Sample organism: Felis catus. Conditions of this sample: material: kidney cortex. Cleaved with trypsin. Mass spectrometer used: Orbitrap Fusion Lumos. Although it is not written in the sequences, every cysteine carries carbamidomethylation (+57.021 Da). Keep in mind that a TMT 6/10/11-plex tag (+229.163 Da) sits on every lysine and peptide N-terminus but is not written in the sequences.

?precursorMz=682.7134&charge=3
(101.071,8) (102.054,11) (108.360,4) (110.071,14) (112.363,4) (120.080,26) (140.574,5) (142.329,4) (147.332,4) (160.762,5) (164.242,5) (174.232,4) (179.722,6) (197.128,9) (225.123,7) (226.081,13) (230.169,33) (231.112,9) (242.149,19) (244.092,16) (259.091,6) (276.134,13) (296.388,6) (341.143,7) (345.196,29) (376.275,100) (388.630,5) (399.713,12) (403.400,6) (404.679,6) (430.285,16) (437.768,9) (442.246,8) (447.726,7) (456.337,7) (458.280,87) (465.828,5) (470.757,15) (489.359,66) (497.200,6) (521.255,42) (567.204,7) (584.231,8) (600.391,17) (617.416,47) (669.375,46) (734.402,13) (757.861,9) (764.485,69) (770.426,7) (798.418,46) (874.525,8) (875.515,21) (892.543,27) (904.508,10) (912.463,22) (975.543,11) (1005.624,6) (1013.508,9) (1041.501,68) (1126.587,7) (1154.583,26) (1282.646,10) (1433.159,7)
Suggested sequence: DIPNENELQFQIK - 99%
Elemental formula: C86[13C]8H150N20[15N]2O28
Explained intensity: 75%
Bond coverage: 11 of 12
Taxon: Felis catus
Precursor neutral mass: 2045.118 Da
Fragment matches: 101.071 [Q immonium]; 102.054 [E immonium]; 120.080 [F immonium]; 226.081 [internal NE-H2O]; 230.169 [whole tag]; 242.149 [internal LQ]; 244.092 [internal NE]; 276.134 [internal QF]; 341.143 [internal PNE]; 345.196 [b1]; 376.275 [y1]; 430.285 [a2]; 458.280 [b2]; 489.359 [y2]; 584.231 [internal PNENE]; 600.391 [y3-NH3]; 617.416 [y3]; 669.375 [b4]; 764.485 [y4]; 770.426 [a5]; 798.418 [b5]; 875.515 [y5-NH3]; 892.543 [y5]; 912.463 [b6]; 1005.624 [y6]; 1013.508 [a7]; 1041.501 [b7]; 1126.587 [a8]; 1154.583 [b8]; 1282.646 [b9]